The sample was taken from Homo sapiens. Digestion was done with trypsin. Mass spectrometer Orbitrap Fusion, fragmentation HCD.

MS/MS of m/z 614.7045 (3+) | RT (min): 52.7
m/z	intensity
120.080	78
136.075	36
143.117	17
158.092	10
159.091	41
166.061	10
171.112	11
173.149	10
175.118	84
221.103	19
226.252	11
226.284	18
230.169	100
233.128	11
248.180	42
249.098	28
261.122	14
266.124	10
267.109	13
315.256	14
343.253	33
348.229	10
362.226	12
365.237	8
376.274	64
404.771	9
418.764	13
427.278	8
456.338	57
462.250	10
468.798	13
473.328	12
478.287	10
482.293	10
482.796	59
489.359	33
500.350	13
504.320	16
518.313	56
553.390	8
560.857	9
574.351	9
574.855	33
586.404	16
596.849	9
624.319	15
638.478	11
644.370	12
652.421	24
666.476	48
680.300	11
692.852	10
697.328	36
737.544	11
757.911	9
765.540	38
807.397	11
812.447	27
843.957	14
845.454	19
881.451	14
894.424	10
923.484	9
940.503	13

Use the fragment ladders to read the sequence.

The neutral mass of the precursor (m/z 614.7045, 3+) is 1841.092 Da.

In the y series, reading runs from the C-terminus and begins at water plus a proton (19.018):
y1 376.274: +357.256 = K(+229.16)
y2 489.359: +113.085 = L/I
y3 652.421: +163.062 = Y
y4 812.447: +160.026 = C(+57.02)
y5 940.503: +128.056 = Q
From the final y ion to the full peptide (MH+): 901.60 = a gap, not read here

b series, read from the N-terminus, beginning at a proton (1.007):
b1 343.253: +342.246 = L/I with the terminal +229.16
b2 456.338: +113.085 = L/I
b3 553.390: +97.052 = P
b4 666.476: +113.086 = L/I
b5 765.540: +99.064 = V

Given the precursor mass, the b ion at 765.540 and the y ion at 940.503 break bonds that are 137.06 apart: H

Calculated mass 1841.100 Da; matched peptide [+229.1629]-LLPLVHQC[+57.0215]YLK[+229.1629]. Telling L from I takes more than these masses.

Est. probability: 0.99
Explained peaks: {"y1+": 376.274, "y2+": 489.359, "y3+": 652.421, "y4+": 812.447, "y5+": 940.503, "b1+": 343.253, "b2+": 456.338, "b3+": 553.390, "b4+": 666.476, "b5+": 765.540, "y5-NH3+": 923.484, "y5-NH3++": 462.250, "a1+": 315.256, "a4+": 638.478, "a5+": 737.544, "imm Y": 136.075, "whole tag": 230.169}